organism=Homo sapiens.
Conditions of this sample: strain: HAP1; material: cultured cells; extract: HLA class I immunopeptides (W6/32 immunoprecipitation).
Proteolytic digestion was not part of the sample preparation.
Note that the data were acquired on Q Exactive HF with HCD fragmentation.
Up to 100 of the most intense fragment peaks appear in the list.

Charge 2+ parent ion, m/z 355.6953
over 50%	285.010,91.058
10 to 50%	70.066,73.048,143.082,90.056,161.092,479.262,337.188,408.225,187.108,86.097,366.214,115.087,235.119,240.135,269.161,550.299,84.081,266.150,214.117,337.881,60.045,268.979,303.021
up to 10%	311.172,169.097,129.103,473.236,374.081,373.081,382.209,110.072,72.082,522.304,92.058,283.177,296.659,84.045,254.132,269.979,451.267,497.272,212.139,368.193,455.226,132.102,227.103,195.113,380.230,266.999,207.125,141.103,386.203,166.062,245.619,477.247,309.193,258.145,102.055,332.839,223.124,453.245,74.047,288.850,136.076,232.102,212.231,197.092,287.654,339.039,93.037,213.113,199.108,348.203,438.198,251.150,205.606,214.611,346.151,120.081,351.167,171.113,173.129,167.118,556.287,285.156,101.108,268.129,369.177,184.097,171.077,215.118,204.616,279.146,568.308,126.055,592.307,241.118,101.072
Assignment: PAPAAAAAA
Estimated probability: 0.90
Elemental formula: C31H51N9O10
Precursor mass error: +0.2 ppm
Matched intensity: 31%
Backbone bonds with an ion: 7 of 8
Precursor neutral mass: 709.376 Da
Fragment ions:
y1: 90.056
y2: 161.092
b2: 169.097
b3: 266.150
b4: 337.188
b5: 408.225
b6: 479.262
b7: 550.299
y2-H2O: 143.082
y3-H2O: 214.117
y4-H2O: 285.156
a2: 141.103
a4: 309.193
a5: 380.230
a6: 451.267
a7: 522.304
int(APA): 240.135
int(APAA): 311.172
int(PAAAA): 382.209
int(PAAAAA): 453.245
P immonium: 70.066
y3-H2O M+1: 215.118